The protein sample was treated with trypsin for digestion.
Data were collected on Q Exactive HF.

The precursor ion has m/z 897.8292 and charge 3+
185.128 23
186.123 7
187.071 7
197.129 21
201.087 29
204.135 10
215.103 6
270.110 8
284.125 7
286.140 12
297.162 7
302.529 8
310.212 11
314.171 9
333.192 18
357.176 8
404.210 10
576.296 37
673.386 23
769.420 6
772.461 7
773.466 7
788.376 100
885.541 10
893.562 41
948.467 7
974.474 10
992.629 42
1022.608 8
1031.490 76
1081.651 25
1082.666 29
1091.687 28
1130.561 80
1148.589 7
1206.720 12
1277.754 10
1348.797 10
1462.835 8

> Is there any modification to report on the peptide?
No, none to report.

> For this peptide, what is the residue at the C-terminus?
Residue: lysine (K).

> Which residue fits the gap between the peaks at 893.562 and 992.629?
Gap: 99.067 | Match: valine (V) | Residue mass: 99.068

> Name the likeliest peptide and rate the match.
ALLGTRPAIVVDAANVVGSVPDGWWK
Confidence: 99%
Next best: none in contention

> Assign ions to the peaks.
333.192 [y2+] | 576.296 [y4+] | 788.376 [y6+] | 974.474 [y8+] | 1031.490 [y9+] | 1130.561 [y10+] | 185.128 [b2+] | 893.562 [b9+] | 992.629 [b10+] | 1091.687 [b11+] | 1206.720 [b12+] | 1277.754 [b13+] | 1348.797 [b14+] | 1462.835 [b15+] | 772.461 [b16-H2O++] | 187.071 [internal DA] | 197.129 [internal VP] | 215.103 [internal VD] | 270.110 [internal PDG] | 286.140 [internal VDA] | 314.171 [internal VVD] | 357.176 [internal VDAA]